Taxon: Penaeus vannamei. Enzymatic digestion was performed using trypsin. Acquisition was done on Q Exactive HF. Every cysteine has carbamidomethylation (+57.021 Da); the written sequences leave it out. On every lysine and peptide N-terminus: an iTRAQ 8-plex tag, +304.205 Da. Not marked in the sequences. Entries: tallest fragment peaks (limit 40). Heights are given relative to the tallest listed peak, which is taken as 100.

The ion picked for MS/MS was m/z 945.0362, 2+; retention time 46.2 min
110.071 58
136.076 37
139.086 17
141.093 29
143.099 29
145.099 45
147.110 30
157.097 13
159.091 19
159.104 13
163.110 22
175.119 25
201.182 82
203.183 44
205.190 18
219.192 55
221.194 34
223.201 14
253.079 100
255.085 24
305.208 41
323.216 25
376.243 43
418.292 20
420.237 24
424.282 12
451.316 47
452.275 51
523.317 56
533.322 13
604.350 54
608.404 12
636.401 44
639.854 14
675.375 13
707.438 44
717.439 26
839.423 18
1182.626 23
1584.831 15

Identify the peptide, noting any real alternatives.
#1 FALAPEDLNYK 0.99

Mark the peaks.
136.08 immonium Y | 424.28 a(1) | 451.32 y(1) | 452.28 b(1) | 523.32 b(2) | 608.40 a(3) | 636.40 b(3) | 707.44 b(4) | 1182.63 y(7)

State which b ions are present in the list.
b1, b2, b3 and b4.

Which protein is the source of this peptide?
Glucosylceramidase (C7M84_018093, A0A423SIH3), residues 177 to 187.

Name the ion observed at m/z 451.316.
The annotation at m/z 451.316 is y(1), which stands for the last residue (K), charge 1+.